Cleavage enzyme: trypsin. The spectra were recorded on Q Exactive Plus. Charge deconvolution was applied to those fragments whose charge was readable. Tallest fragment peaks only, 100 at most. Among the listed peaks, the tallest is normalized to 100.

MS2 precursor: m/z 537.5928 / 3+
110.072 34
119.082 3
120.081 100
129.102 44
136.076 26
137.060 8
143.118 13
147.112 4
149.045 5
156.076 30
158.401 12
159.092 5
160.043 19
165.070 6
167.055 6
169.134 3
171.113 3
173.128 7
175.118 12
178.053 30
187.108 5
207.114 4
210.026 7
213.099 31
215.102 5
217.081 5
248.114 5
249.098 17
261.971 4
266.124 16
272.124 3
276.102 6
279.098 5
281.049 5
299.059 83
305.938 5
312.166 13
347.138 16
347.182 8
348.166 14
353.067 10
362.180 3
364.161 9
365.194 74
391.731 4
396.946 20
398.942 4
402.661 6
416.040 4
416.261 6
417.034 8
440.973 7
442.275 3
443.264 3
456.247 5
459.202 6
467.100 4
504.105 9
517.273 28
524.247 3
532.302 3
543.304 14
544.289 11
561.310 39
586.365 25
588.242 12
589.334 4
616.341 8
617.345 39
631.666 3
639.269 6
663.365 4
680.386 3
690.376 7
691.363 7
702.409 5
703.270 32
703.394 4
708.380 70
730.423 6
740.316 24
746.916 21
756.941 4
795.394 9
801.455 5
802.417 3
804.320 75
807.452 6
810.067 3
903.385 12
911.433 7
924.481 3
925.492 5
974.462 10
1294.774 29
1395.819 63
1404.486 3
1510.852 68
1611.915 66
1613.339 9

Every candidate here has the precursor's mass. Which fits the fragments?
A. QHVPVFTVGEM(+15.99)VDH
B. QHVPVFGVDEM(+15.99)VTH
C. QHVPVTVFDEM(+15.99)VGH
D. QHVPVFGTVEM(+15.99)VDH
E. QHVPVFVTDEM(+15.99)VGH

Candidate E: QHVPVFVTDEM(+15.99)VGH. b and y ion matches: 7 for A, 6 for B, 9 for C, 6 for D and 14 for E.

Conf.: very strong
Assigned peaks: 110.07 = immonium H | 120.08 = immonium F | 156.08 = y1 | 213.10 = y2 | 217.08 = int TD | 248.11 = b2-H2O | 249.10 = b2-NH3 | 266.12 = b2 | 312.17 = y3 | 347.18 = b3-H2O | 348.17 = b3-NH3 | 365.19 = b3 | 402.66 = y7++ | 443.26 = int VPVF | 459.20 = y4 | 524.25 = y5-CH4SO | 543.30 = b5-H2O | 544.29 = b5-NH3 | 561.31 = b5 | 588.24 = y5 | 639.27 = y6-CH4SO | 680.39 = a6 | 690.38 = b6-H2O | 691.36 = b6-NH3 | 703.27 = y6 | 708.38 = b6 | 740.32 = y7-CH4SO | 804.32 = y7 | 807.45 = b7 | 903.39 = y8